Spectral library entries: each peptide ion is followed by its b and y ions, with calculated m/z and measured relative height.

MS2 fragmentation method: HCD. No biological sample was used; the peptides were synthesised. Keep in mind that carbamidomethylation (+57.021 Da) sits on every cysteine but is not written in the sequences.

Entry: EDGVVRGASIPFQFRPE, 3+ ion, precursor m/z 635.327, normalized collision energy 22
[
(460.735, 100.0) y7²⁺
(920.462, 32.0) y7
(984.511, 29.0) b10
(676.341, 12.0) y5
(548.283, 9.0) y4
(830.452, 8.0) y15²⁺
(823.410, 7.0) y6
(871.427, 7.0) b9
(245.113, 4.0) y2
(492.759, 4.0) b10²⁺
(541.285, 4.0) b11²⁺
(752.407, 4.0) y13²⁺
(436.217, 3.0) b9²⁺
(148.060, 2.0) y1
(338.674, 2.0) y5²⁺
(401.214, 2.0) y3
(517.277, 2.0) y8²⁺
(245.077, 1.0) b2
(678.849, 1.0) b13²⁺
]

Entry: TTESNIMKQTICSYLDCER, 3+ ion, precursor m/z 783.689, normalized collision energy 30
[
(1102.429, 100.0) y8
(692.303, 57.0) y5
(942.399, 49.0) y7
(579.219, 46.0) y4
(855.367, 33.0) y6
(203.103, 26.0) b2
(464.192, 25.0) y3
(1073.982, 25.0) y17²⁺
(1009.461, 18.0) y16²⁺
(786.861, 16.0) y12²⁺
(852.381, 16.0) y13²⁺
(1134.546, 14.0) b10
(1316.561, 13.0) y10
(1215.513, 12.0) y9
(646.304, 11.0) b6
(1033.498, 11.0) b9
(175.119, 10.0) y1
(567.777, 10.0) b10²⁺
(551.718, 9.0) y8²⁺
(908.923, 5.0) y14²⁺
(965.945, 5.0) y15²⁺
(1247.630, 5.0) b11
(517.253, 4.0) b9²⁺
(905.440, 4.0) b8
]

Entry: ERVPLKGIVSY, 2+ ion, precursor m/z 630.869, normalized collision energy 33
[
(269.113, 100.0) y2
(595.356, 86.0) b5
(723.451, 85.0) b6
(390.740, 69.0) b7²⁺
(447.282, 64.0) b8²⁺
(182.081, 55.0) y1
(893.557, 48.0) b8
(385.219, 47.0) b3
(496.816, 40.0) b9²⁺
(780.473, 38.0) b7
(286.151, 27.0) b2
(540.332, 26.0) b10²⁺
(992.625, 22.0) b9
(368.182, 20.0) y3
(566.348, 16.0) y10²⁺
(666.382, 11.0) y6
(362.229, 10.0) b6²⁺
(876.519, 10.0) y8
(482.272, 6.0) b4
(975.587, 4.0) y9
(538.287, 1.0) y5
(1079.657, 1.0) b10
]

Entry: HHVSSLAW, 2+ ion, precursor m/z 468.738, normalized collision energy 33
[
(205.097, 100.0) y1
(275.125, 58.0) b2
(276.134, 37.0) y2
(732.379, 31.0) b7
(548.258, 29.0) b5
(661.342, 29.0) b6
(374.194, 22.0) b3
(662.351, 9.0) y6
(461.226, 7.0) b4
(274.632, 3.0) b5²⁺
]

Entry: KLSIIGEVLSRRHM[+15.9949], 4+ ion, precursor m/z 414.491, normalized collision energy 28
[
(550.785, 100.0) y9²⁺
(442.302, 38.0) b4
(457.753, 16.0) y7²⁺
(522.274, 9.0) y8²⁺
(408.219, 8.0) y6²⁺
(607.327, 7.0) y10²⁺
(242.186, 2.0) b2
(329.218, 2.0) b3
(351.677, 2.0) y5²⁺
(405.221, 2.0) y10³⁺
(555.386, 2.0) b5
(305.504, 1.0) y7³⁺
(367.526, 1.0) y9³⁺
(612.408, 1.0) b6
(741.451, 1.0) b7
]

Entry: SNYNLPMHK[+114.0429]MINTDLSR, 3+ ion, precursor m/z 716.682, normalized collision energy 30
[
(778.887, 100.0) y12²⁺
(202.082, 44.0) b2
(705.353, 33.0) y6
(664.841, 31.0) y10²⁺
(835.429, 28.0) y13²⁺
(973.982, 28.0) y15²⁺
(892.451, 27.0) y14²⁺
(949.477, 22.0) y8
(818.437, 18.0) y7
(375.235, 15.0) y3
(1191.615, 12.0) y9
(591.310, 10.0) y5
(365.146, 9.0) b3
(175.119, 8.0) y1
(730.361, 8.0) y11²⁺
(592.273, 7.0) b5
(479.188, 6.0) b4
(490.262, 6.0) y4
(1328.674, 6.0) y10
(262.151, 3.0) y2
(722.347, 3.0) b11²⁺
(1557.730, 3.0) b12
]

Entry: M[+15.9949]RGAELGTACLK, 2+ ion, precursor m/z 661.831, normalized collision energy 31
[
(147.113, 100.0) y1
(260.197, 58.3) y2
(420.228, 50.0) y3
(903.435, 50.0) b9
(1063.466, 41.7) b10
(416.703, 25.0) b8²⁺
(561.245, 25.0) b5
(649.334, 25.0) y6
(1176.550, 25.0) b11
(452.221, 16.7) b9²⁺
(491.265, 16.7) y4
(674.329, 16.7) b6
(731.350, 16.7) b7
(762.418, 16.7) y7
(832.398, 16.7) b8
(1019.519, 16.7) y10
]

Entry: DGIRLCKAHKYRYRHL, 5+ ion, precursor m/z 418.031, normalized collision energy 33
[
(586.825, 100.0) y8²⁺
(622.344, 90.0) y9²⁺
(518.296, 86.0) y7²⁺
(132.102, 58.0) y1
(454.248, 52.0) y6²⁺
(391.553, 50.0) y8³⁺
(415.232, 36.0) y9³⁺
(511.274, 31.0) y11³⁺
(601.002, 20.0) y13³⁺
(686.391, 19.0) y10²⁺
(269.161, 18.0) y2
(457.930, 15.0) y10³⁺
(588.325, 12.0) y4
(173.056, 11.0) b2
(422.229, 10.0) b7²⁺
(548.968, 10.0) y12³⁺
(555.325, 10.0) b5
(766.407, 8.0) y11²⁺
(372.717, 4.0) y5²⁺
(286.140, 3.0) b3
]

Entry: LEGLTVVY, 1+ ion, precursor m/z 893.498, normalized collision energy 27
[
(613.356, 100.0) b6
(300.155, 73.3) b3
(514.287, 43.3) b5
(712.424, 43.3) b7
(281.150, 36.7) y2
(243.134, 23.3) b2
(413.239, 23.3) b4
(481.266, 13.3) y4
(182.081, 5.0) y1
(380.218, 3.3) y3
]

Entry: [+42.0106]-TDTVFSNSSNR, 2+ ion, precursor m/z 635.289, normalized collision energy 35
[
(811.369, 100.0) y7
(664.301, 38.0) y6
(360.140, 25.0) b3
(175.119, 15.0) y1
(910.438, 15.0) y8
(577.269, 11.0) y5
(463.226, 6.0) y4
(459.209, 5.0) b4
(376.194, 4.0) y3
(1011.485, 3.0) y9
(259.092, 2.0) b2
(289.162, 2.0) y2
]

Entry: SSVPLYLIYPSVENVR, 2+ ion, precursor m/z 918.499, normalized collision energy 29
[
(963.489, 100.0) y8
(800.426, 93.0) y7
(1076.573, 65.0) y9
(1189.658, 48.0) y10
(1352.721, 27.0) y11
(1562.858, 16.0) y13
(781.932, 13.0) y13²⁺
(1465.805, 5.0) y12
(371.193, 4.0) b4
(703.373, 4.0) y6
(175.119, 3.0) y1
(388.230, 3.0) y3
(517.273, 3.0) y4
(484.277, 2.0) b5
(647.340, 2.0) b6
(760.424, 2.0) b7
(831.467, 2.0) y14²⁺
(175.071, 1.0) b2
(274.140, 1.0) b3
(616.341, 1.0) y5
(873.508, 1.0) b8
]

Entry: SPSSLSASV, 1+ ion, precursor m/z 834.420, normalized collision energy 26
[
(472.240, 100.0) b5
(630.309, 98.8) b7
(559.272, 77.6) b6
(717.341, 71.8) b8
(359.156, 31.8) b4
(185.092, 17.7) b2
(272.124, 14.1) b3
(563.304, 14.1) y6
(476.271, 11.8) y5
(363.187, 10.6) y4
(747.388, 9.4) y8
(205.118, 4.7) y2
(276.155, 3.5) y3
]

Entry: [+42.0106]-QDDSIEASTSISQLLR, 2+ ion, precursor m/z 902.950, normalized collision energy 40
[
(1204.653, 100.0) y11
(1004.573, 92.0) y9
(1075.611, 90.0) y10
(175.119, 80.0) y1
(488.162, 65.0) b4
(616.378, 62.0) y5
(816.494, 50.0) y7
(917.541, 44.0) y8
(401.130, 34.0) b3
(288.203, 29.0) y2
(401.287, 22.0) y3
(286.103, 21.0) b2
(729.462, 21.0) y6
(1317.737, 17.0) y12
(601.246, 13.0) b5
(529.346, 12.0) y4
(730.289, 10.0) b6
(1404.769, 9.0) y13
(801.326, 5.0) b7
]

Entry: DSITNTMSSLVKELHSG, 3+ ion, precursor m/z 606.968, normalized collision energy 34
[
(752.377, 100.0) y14²⁺
(701.853, 49.0) y13²⁺
(203.066, 47.0) b2
(644.832, 41.0) y12²⁺
(300.130, 40.0) y3
(670.352, 31.0) y6
(1056.568, 28.0) y10
(769.420, 26.0) y7
(594.308, 25.0) y11²⁺
(528.788, 16.0) y10²⁺
(413.214, 15.0) y4
(417.198, 15.0) b4
(969.536, 15.0) y9
(316.150, 12.0) b3
(542.257, 12.0) y5
(882.504, 12.0) y8
(163.071, 11.0) y2
(808.919, 11.0) y15²⁺
(1187.609, 11.0) y11
(485.272, 6.0) y9²⁺
(1288.657, 4.0) y12
(335.680, 3.0) y6²⁺
(385.214, 2.0) y7²⁺
(441.756, 2.0) y8²⁺
(632.289, 2.0) b6
]